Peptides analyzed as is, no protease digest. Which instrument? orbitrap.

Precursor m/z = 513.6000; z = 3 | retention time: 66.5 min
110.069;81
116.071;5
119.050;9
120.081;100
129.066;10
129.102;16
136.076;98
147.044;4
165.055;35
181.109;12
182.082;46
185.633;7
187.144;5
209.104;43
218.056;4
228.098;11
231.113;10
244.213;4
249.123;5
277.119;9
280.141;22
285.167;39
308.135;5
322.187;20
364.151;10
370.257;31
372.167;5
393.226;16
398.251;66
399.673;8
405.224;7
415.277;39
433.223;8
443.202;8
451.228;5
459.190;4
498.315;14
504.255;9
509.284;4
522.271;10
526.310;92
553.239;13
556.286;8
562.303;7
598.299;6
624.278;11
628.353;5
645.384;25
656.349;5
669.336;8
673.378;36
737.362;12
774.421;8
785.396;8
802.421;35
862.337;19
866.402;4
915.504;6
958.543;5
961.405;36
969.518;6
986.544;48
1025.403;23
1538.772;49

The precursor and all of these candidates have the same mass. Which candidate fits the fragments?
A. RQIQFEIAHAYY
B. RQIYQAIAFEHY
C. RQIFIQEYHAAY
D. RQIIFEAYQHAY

(A)
b and y ions with a match: 13 for A, 3 for B, 6 for C and 3 for D.

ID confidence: high
Matched peaks:
120.081 imm(F)
136.076 imm(Y)
181.109 internal AH-CO
182.082 y1
209.104 internal AH
249.123 internal FE-CO
277.119 internal FE
280.141 internal AHA
285.167 b2
322.187 internal IAH
370.257 a3
372.167 internal HAY
393.226 internal IAHA
398.251 b3
443.202 internal AHAY
451.228 internal EIAH
498.315 a4
509.284 b4-NH3
526.310 b4
553.239 y4
562.303 b9++
624.278 y5
645.384 a5
656.349 b5-NH3
673.378 b5
737.362 y6
774.421 a6
785.396 b6-NH3
802.421 b6
866.402 y7
915.504 b7
958.543 a8
969.518 b8-NH3
986.544 b8
1538.772 prec